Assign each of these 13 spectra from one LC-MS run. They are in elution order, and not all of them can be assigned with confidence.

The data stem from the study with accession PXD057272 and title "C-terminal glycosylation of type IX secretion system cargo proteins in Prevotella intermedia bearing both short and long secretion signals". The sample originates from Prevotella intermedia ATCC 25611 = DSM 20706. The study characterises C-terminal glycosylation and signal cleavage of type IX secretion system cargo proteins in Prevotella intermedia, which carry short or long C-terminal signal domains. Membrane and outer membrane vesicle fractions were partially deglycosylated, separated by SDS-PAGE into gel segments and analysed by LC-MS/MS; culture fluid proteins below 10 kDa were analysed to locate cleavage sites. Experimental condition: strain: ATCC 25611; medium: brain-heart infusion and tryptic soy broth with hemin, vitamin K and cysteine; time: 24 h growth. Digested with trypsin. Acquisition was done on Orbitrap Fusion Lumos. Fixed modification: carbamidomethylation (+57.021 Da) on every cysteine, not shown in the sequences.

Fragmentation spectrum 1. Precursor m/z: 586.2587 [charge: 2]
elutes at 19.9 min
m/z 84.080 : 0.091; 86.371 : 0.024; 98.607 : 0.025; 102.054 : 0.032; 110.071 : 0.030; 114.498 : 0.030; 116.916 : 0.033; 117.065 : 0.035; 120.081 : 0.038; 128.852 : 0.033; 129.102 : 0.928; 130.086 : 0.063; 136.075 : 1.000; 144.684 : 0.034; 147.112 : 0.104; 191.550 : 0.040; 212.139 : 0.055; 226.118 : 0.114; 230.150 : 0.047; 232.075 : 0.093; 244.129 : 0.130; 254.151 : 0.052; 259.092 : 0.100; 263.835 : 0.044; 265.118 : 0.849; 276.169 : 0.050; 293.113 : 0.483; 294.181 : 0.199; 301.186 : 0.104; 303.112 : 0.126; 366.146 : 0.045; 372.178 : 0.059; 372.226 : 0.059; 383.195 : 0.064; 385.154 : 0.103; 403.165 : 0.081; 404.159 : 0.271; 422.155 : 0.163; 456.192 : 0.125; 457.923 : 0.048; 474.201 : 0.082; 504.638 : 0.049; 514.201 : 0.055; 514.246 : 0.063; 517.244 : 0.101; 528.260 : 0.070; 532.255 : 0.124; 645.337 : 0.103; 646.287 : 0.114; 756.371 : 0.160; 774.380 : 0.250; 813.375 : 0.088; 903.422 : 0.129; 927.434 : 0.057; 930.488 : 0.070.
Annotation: no ion series assigned
Sequence: not identified

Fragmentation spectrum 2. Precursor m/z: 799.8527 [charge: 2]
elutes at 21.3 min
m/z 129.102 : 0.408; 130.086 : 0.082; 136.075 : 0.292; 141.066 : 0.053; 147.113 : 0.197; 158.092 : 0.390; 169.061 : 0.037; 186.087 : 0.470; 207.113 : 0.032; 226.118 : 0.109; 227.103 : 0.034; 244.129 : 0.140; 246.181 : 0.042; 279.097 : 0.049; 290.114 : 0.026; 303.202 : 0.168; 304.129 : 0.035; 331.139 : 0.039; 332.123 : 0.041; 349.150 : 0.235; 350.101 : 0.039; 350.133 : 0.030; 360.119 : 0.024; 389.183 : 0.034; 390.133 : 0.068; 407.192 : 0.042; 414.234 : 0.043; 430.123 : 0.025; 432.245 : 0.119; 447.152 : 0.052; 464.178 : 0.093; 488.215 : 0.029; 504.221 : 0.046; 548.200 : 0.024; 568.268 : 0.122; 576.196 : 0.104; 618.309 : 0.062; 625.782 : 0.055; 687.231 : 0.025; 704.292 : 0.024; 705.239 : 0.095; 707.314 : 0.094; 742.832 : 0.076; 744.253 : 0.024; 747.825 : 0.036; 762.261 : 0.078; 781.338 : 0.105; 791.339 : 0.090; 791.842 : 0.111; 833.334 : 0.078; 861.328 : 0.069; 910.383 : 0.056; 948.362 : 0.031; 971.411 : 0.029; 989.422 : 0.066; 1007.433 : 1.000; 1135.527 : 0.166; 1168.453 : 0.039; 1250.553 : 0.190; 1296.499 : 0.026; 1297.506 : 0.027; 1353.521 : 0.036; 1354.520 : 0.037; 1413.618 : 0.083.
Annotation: no ion series assigned
Sequence: unknown

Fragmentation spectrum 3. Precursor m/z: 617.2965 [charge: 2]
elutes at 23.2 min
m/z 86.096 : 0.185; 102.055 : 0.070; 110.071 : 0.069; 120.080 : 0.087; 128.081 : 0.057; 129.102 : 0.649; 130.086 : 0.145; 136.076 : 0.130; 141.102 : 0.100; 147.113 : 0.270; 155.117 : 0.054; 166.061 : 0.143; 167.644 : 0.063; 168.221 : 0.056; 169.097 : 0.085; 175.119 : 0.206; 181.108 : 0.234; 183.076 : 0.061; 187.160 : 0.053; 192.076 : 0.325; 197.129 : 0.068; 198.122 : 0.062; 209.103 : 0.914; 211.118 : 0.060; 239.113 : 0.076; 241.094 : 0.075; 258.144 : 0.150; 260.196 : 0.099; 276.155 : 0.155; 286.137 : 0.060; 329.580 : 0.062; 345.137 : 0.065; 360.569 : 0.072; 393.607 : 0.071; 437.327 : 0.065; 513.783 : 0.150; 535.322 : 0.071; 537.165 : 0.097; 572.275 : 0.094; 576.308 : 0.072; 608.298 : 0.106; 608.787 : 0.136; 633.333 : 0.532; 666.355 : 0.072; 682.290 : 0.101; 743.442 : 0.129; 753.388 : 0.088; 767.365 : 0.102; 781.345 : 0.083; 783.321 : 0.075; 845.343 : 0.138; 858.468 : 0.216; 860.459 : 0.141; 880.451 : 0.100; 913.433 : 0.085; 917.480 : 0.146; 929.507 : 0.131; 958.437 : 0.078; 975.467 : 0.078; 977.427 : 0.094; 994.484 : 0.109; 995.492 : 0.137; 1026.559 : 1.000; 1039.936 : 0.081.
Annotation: 147.11 [y1 +K], 276.16 [y2 +E], 977.43 [y7], 682.29 [b5], 845.34 [b6 +Y], 958.44 [b7 +I], 129.10 [y1-H2O], 130.09 [y1-NH3], 258.14 [y2-H2O], 913.43 [y7-CH4SO], 781.35 [b6-CH4SO], 608.30 [p-H2O^2], 608.79 [p-NH3^2], 86.10 [Imm-L/I], 102.06 [Imm-E], 136.08 [Imm-Y]
Sequence: KQM[+15.9949]YDYIEK (confidence 75%) or something else (confidence 25%)
Looks chimeric with: AHPADGAGQGLIK, 2+, precursor 617.83. Ions: 209.10 [b2], 260.20 [y2], 743.44 [y8], 858.47 [y9], 929.51 [y10], 975.47 [b11], 1026.56 [y11]

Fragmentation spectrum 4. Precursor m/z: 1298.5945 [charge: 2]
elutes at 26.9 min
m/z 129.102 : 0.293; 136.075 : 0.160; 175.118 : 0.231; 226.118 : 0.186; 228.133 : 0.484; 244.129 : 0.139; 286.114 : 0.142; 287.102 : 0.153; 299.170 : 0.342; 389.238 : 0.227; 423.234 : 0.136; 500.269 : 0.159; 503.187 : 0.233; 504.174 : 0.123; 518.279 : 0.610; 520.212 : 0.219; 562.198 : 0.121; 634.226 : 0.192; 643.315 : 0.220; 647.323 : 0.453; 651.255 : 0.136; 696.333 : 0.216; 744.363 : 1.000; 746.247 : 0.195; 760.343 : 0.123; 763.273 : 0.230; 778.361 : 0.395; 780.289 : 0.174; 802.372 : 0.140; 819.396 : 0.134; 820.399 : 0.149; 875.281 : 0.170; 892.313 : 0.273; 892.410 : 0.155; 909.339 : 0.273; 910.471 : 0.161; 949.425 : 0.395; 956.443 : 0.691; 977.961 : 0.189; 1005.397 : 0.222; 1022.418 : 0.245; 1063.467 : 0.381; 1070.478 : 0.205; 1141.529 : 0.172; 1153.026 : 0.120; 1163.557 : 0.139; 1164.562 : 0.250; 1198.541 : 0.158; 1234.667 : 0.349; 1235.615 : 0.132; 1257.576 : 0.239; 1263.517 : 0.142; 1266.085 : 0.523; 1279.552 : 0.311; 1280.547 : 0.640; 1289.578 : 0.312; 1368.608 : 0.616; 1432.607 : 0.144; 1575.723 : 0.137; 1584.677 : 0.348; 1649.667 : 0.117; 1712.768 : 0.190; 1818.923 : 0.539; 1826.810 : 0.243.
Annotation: no ion series assigned
Sequence: unknown

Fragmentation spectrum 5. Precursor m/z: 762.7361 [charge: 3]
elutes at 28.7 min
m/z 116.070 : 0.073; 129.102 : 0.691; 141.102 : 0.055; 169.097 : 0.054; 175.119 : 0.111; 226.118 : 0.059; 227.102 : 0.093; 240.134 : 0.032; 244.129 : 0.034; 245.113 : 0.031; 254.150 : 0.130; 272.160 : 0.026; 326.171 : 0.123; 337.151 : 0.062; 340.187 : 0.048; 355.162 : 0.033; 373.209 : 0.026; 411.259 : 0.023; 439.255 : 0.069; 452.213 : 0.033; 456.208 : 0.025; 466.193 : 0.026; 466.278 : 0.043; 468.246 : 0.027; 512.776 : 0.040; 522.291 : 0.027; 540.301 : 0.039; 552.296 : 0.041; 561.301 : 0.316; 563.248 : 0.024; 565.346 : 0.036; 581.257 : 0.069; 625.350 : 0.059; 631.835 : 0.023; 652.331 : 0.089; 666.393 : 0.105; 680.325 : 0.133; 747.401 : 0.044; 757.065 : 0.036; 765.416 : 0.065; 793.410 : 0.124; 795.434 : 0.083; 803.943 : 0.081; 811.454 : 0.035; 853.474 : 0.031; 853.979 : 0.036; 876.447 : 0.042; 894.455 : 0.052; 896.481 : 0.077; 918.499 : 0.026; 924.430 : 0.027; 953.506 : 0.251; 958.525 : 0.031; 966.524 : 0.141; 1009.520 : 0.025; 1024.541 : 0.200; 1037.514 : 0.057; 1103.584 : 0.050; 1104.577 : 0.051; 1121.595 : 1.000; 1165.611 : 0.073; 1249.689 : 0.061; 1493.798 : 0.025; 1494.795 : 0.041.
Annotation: no ion series assigned
Sequence: unidentified

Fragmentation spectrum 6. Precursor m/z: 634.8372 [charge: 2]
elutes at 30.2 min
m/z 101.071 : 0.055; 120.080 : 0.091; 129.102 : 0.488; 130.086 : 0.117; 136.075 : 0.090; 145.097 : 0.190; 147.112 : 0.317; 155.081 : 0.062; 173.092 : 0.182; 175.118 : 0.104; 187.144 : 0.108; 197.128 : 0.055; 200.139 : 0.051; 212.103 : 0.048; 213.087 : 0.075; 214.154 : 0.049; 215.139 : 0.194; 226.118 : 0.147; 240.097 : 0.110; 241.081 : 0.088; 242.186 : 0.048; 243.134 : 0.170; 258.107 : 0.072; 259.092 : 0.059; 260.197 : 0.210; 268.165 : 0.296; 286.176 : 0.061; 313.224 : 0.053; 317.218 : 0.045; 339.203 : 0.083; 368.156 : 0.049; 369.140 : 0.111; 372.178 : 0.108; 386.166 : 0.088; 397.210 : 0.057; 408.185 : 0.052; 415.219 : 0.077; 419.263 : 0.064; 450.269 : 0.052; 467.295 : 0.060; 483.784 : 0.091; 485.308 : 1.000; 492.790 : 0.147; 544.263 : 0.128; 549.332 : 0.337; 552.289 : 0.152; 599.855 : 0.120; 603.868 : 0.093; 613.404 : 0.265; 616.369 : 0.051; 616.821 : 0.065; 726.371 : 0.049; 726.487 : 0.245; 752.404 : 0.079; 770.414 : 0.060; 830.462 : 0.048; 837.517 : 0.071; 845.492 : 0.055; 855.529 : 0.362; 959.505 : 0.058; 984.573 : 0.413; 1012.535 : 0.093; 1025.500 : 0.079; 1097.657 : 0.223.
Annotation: no ion series assigned
Sequence: unknown
Seems to contain ions of: ATLEELKPQLK, 2+, precursor 635.37. Ions: 147.11 [y1], 173.09 [b2], 260.20 [y2], 286.18 [b3], 415.22 [b4], 485.31 [y4], 544.26 [b5], 613.40 [y5], 726.49 [y6], 855.53 [y7], 984.57 [y8], 1097.66 [y9]

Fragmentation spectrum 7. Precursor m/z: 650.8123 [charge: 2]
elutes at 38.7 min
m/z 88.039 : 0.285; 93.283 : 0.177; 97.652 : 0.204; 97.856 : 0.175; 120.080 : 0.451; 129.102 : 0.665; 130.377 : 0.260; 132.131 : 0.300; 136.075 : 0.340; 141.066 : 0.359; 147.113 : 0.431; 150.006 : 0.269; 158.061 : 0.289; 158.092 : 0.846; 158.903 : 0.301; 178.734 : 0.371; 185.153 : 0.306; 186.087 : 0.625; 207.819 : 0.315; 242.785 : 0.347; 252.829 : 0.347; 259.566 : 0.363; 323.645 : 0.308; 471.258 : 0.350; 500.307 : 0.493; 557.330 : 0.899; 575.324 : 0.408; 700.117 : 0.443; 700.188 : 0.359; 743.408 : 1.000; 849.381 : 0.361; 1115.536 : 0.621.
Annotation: no ion series assigned
Sequence: unassigned

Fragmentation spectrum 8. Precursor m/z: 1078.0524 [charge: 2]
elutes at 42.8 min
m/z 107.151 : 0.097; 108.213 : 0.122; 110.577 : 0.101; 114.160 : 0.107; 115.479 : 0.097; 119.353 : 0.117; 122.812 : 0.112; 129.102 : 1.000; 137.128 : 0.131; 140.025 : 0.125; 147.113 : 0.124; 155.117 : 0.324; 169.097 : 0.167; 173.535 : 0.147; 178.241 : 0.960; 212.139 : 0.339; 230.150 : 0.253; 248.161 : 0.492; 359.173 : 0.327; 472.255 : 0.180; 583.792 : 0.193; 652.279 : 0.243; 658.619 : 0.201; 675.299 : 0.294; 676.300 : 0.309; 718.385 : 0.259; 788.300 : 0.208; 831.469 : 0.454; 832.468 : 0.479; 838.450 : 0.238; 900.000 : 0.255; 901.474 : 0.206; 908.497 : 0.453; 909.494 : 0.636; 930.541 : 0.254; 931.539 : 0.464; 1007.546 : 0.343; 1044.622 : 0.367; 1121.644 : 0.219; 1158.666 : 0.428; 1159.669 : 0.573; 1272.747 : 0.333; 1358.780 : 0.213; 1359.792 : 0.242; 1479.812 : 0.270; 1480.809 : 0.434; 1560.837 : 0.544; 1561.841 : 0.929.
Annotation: no ion series assigned
Sequence: unidentified

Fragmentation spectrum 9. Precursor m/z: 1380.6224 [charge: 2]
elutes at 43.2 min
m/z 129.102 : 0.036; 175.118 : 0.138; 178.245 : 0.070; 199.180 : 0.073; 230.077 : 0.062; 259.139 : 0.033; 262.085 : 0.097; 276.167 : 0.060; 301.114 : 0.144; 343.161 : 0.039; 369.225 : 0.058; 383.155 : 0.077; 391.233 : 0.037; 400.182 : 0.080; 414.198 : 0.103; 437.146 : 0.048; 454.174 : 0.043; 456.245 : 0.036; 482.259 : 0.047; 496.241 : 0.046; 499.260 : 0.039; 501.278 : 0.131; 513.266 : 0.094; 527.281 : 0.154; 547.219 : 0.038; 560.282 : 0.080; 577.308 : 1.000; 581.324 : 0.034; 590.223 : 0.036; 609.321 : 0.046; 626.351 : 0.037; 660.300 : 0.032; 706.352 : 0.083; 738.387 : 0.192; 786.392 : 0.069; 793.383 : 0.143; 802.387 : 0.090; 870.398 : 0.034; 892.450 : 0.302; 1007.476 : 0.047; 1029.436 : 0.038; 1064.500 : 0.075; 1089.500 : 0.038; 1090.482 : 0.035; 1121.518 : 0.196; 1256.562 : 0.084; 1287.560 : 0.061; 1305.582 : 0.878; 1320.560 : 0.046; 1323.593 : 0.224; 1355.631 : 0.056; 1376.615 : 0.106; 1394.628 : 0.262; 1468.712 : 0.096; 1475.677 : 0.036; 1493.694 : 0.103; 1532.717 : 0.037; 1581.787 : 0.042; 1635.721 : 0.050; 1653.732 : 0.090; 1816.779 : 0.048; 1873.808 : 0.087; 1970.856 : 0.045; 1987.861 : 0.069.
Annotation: no ion series assigned
Sequence: no confident match

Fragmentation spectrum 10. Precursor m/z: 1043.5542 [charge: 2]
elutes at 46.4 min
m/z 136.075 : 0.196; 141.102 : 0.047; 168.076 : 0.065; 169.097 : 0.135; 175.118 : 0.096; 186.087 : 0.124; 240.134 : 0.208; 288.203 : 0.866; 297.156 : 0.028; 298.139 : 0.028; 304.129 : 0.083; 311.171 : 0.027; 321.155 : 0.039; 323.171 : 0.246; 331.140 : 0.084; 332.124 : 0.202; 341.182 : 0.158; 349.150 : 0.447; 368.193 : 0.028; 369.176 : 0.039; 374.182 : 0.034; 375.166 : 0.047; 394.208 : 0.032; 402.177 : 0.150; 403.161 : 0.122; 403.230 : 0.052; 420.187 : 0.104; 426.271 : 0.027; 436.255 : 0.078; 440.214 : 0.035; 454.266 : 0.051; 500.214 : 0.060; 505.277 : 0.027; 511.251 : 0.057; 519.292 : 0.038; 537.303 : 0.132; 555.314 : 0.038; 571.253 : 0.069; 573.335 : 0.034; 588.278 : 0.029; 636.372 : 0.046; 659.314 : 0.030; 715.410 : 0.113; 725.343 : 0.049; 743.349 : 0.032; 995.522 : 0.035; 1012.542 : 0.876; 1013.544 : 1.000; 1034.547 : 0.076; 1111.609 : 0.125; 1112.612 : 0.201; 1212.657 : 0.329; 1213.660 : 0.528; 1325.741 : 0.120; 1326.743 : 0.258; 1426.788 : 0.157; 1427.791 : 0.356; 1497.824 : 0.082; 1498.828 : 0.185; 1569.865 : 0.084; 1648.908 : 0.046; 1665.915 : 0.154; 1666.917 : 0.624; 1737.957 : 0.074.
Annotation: 175.12 [y1 +R], 288.20 [y2 +L], 403.23 [y3 +D], 573.34 [y5 +AV], 715.41 [y7 +AA], 1012.54 [y10 +PAE], 1111.61 [y11 +V], 1212.66 [y12 +T], 1325.74 [y13 +I], 1426.79 [y14 +T], 1497.82 [y15 +A], 1665.92 [y17 +PA], 186.09 [b2 +QG], 349.15 [b3 +Y], 420.19 [b4 +A], 588.28 [b6 +PA], 659.31 [b7 +A], 995.52 [y10-NH3], 168.08 [b2-H2O], 331.14 [b3-H2O], 332.12 [b3-NH3], 402.18 [b4-H2O], 403.16 [b4-NH3], 500.21 [b5-NH3], 571.25 [b6-NH3], 321.16 [a3], 1034.55 [p-NH3^2], 141.10 [internal AP-CO], 169.10 [internal AP], 240.13 [internal APA], 298.14 [internal PAE], 311.17 [internal APAA], 341.18 [internal PAAT], 369.18 [internal PAEA], 440.21 [internal PAEAA], 454.27 [internal PAATI], 511.25 [internal PAEAAA], 555.31 [internal PAATIT], 136.08 [Imm-Y], 1013.54 [y10 13C], 1112.61 [y11 13C], 1213.66 [y12 13C], 1326.74 [y13 13C], 1427.79 [y14 13C], 1498.83 [y15 13C], 1666.92 [y17 13C]
Sequence: QGYAPAATITVPAEAAAVDLR as its M+1 isotope (confidence 90%)

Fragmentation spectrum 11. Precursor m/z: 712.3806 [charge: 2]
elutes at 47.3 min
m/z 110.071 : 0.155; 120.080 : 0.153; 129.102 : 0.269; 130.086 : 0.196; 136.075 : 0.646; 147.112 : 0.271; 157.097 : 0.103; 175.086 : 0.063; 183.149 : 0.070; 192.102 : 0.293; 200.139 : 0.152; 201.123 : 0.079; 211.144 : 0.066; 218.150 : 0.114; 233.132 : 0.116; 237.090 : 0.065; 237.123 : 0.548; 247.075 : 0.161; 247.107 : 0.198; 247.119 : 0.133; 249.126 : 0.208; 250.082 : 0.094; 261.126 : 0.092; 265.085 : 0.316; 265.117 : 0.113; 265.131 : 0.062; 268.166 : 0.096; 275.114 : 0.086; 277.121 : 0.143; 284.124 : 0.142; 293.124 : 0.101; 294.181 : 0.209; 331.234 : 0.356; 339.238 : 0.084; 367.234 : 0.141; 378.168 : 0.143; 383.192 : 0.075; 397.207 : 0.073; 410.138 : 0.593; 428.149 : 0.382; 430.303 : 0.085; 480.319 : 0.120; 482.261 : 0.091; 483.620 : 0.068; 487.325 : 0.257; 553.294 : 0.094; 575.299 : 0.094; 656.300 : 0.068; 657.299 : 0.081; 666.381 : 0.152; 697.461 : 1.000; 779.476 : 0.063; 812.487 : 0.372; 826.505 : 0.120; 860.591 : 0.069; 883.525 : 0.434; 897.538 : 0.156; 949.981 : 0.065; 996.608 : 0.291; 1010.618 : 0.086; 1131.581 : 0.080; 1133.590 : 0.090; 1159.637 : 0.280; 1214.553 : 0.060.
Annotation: no ion series assigned
Sequence: not identified

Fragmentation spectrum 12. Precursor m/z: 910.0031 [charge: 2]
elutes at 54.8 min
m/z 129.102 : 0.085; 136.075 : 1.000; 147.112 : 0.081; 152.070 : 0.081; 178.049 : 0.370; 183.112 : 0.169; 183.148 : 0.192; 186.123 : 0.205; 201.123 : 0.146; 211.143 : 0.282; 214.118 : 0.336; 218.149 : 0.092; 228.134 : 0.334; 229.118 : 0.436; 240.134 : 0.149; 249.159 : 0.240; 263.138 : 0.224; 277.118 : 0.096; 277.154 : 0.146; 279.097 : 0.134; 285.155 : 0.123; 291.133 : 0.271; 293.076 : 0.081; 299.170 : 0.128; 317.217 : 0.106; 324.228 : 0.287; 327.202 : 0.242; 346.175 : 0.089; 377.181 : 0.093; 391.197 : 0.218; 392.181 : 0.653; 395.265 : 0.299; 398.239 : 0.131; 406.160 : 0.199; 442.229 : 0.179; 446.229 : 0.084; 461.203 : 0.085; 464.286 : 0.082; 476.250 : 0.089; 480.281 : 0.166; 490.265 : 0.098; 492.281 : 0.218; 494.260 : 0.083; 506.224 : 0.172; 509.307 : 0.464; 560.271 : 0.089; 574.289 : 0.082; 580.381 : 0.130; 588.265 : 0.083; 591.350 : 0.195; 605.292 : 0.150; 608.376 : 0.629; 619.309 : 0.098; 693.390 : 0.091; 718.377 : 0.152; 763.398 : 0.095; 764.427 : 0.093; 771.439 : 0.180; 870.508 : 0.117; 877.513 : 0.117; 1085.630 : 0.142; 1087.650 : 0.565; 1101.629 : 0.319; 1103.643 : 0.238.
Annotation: no ion series assigned
Sequence: no peptide assigned

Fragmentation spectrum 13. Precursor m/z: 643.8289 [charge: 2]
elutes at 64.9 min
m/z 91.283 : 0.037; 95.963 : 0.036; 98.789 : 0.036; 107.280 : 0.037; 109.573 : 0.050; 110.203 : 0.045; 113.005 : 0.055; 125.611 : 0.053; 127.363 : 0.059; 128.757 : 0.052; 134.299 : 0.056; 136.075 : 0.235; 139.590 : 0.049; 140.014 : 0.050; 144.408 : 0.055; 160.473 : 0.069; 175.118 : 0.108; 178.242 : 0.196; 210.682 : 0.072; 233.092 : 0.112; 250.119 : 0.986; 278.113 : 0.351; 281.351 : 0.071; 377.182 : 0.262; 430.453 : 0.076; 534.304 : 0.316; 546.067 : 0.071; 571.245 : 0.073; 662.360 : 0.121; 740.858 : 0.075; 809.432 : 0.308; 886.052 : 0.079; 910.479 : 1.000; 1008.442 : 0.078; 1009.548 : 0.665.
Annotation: no ion series assigned
Sequence: none found